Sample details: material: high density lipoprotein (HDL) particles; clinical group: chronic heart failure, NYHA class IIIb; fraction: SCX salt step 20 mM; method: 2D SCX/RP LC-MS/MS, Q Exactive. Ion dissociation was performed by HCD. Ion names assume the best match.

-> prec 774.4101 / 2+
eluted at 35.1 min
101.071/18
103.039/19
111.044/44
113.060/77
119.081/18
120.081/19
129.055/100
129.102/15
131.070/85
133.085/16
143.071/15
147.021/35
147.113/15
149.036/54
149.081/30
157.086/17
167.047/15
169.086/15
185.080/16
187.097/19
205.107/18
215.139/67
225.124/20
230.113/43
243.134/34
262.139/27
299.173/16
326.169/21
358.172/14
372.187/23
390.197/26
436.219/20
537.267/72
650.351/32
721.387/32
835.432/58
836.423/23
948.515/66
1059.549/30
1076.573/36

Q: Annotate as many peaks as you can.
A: y1 +K (147.113), y2 +D (262.139), y3 +Q (390.197), y4 +F (537.267), y5 +L (650.351), y6 +A (721.387), y7 +N (835.432), y8 +L (948.515), y9 +Q (1076.573), b2 +EL (243.134), y1-H2O (129.102), y3-H2O (372.187), y9-NH3 (1059.549), b2-H2O (225.124), b3-H2O (326.169), a2 (215.139), int. TQ (230.113), int. LNA (299.173), int. TQQ (358.172), immonium Q (101.071), immonium F (120.081)

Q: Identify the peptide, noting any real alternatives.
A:
* ELTQQLNALFQDK, probability 0.99

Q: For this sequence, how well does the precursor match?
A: We calculate m/z 774.4068, so the error is +4.2 ppm.

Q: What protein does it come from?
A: Apolipoprotein A-IV (APOA4, P06727), residues 53 to 65.

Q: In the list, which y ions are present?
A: y1, y2, y3, y4, y5, y6, y7, y8 and y9.

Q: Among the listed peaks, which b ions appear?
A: b2.